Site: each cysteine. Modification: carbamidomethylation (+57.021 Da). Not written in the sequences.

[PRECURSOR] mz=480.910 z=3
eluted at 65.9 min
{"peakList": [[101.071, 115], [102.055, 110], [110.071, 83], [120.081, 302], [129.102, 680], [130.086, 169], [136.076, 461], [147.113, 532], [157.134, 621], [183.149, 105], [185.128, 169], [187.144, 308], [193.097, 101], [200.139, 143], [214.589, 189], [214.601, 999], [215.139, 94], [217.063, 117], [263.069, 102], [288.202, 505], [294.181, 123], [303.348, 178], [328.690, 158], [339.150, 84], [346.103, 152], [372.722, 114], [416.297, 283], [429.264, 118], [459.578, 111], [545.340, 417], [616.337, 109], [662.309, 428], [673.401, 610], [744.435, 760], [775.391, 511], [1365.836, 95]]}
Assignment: M[Oxidation]DGYTLAQEIRK (high, 99%)
Modifications: oxidation on M1
Neutral mass: 1439.708 Da
Stretches of unproven order: M1-D2, G3-T5, I10-R11
Fragment annotation: 147.113 is y1, 416.297 is y3, 545.340 is y4, 673.401 is y5, 744.435 is y6, 372.722 is y6 2+, 429.264 is y7 2+, 263.069 is b2, 129.102 is y1-H2O, 130.086 is y1-NH3, 200.139 is y3-NH3 2+, 328.690 is y5-NH3 2+, 459.578 is prec-CH4SO 3+, 101.071 is imm(Q), 102.055 is imm(E), 136.076 is imm(Y)

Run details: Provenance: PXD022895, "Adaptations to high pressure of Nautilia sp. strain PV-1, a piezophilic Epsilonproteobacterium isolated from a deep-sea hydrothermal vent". Material from Nautilia sp. PV-1 was analysed. Cells lysed in Laemmli buffer with sonication and urea, SDS-PAGE gel bands trypsin-digested, peptides desalted on a precolumn and separated on a 75 µm nano column; label-free spectral counting on Q Exactive HF with nanoelectrospray. Experimental condition: strain: PV-1; material: cells; genome: NZ_CP026530. Cleaved with trypsin. What were the spectra measured on? Q Exactive HF.